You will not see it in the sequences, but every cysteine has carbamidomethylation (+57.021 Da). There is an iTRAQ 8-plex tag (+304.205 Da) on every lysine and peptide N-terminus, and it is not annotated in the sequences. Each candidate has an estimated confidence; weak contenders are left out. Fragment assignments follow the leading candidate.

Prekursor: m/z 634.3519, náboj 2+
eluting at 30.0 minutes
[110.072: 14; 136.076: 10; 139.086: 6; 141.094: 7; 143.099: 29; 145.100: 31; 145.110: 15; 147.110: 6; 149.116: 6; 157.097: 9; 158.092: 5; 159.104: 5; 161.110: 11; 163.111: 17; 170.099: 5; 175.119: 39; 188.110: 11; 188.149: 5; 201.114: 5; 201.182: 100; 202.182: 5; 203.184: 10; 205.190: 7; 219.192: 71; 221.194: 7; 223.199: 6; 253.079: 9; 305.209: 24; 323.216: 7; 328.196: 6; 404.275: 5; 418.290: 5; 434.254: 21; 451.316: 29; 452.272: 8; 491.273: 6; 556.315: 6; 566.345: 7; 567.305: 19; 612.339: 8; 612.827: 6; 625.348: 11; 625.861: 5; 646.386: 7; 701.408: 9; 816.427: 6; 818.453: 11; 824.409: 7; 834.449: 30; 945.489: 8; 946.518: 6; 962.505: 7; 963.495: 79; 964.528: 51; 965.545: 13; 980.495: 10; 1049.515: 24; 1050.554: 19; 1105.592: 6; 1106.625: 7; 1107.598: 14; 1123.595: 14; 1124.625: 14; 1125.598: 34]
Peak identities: 175.119 -> y_1 +R, 646.386 -> y_6, 834.449 -> y_8 +GM, 434.254 -> b_1 +E, 491.273 -> b_2 +G, 824.409 -> b_5 +MTT, 980.495 -> b_7 +VG, 158.092 -> y_1-NH3, 328.196 -> y_3-NH3, 816.427 -> y_8-H2O, 625.348 -> p-H2O^2+, 305.209 -> whole tag
Candidates, best first:
1. EGMTTVGIR (prob. 99%)
Mass error: -1.3 ppm
Share of listed intensity explained: 17%
Bonds covered: 6 of 8
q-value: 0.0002
Measured neutral mass: 1266.689 Da
Stretches of unproven order: V6-G7

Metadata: Species: Penaeus vannamei. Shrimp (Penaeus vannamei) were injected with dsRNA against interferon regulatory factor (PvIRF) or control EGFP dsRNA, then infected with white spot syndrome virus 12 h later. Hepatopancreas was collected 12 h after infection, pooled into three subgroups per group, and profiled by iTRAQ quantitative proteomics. Protease: trypsin. MS instrument: Q Exactive HF.